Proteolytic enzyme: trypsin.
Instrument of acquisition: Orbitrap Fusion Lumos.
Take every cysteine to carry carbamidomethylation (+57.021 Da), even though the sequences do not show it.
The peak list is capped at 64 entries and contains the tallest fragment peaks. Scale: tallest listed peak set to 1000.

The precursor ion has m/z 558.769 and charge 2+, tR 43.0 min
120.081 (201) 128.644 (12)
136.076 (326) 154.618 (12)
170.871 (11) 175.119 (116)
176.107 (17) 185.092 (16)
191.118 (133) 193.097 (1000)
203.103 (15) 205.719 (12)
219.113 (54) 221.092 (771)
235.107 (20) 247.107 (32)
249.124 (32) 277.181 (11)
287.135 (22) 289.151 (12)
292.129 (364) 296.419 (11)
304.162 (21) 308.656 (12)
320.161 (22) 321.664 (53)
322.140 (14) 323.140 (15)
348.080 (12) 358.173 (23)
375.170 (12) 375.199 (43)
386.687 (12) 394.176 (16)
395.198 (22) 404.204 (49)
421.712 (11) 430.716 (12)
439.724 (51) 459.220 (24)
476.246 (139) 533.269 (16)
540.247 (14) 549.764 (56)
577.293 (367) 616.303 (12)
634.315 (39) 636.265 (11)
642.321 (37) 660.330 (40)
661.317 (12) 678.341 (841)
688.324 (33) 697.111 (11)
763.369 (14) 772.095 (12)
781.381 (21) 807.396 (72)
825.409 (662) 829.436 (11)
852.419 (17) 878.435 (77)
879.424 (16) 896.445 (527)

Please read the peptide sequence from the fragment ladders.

The precursor ion (m/z 558.769, charge 2+) has a neutral mass of 1115.523 Da.

y series | from C-terminus | start H2O + H+ (19.018):
y1 175.119: +156.101 = R
y2 304.162: +129.043 = E
y3 375.199: +71.037 = A
y4 476.246: +101.047 = T
y5 577.293: +101.047 = T
y6 678.341: +101.048 = T
y7 825.409: +147.068 = F
y8 896.445: +71.036 = A
How far from the last y ion to MH+? 220.09 = a gap, perhaps G + Y

b ions, from the N-terminus, starting at a proton (1.007):
b2 221.092: +220.085 = a gap, perhaps G + Y
b3 292.129: +71.037 = A
b5 540.247: +248.118 = a gap, perhaps F + T

What the steps support is [220.085 Da]AFTTTAER; they leave the rest open.

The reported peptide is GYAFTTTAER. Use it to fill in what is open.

GY weighs 220.085, for the gap of 220.085.
Calculated mass 1115.525 Da; observed 1115.523 Da.

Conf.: confident
Labelled peaks:
mz,ion
193.097,a2
678.341,y6
221.092,b2
825.409,y7
896.445,y8
577.293,y5
292.129,b3
136.076,immonium Y
120.081,immonium F
476.246,y4
191.118,int AF-CO
175.119,y1
878.435,y8-H2O
807.396,y7-H2O
549.764,parent-H2O++
219.113,int AF
439.724,y8-H2O++
404.204,y7-H2O++
375.199,y3
660.330,y6-H2O
249.124,int FT
459.220,y4-NH3
358.173,y3-NH3
287.135,y2-NH3
320.161,int AFT
304.162,y2
235.107,int YA
185.092,int TT-H2O
879.424,y8-NH3
203.103,int TT
540.247,b5
289.151,y5++
661.317,y6-NH3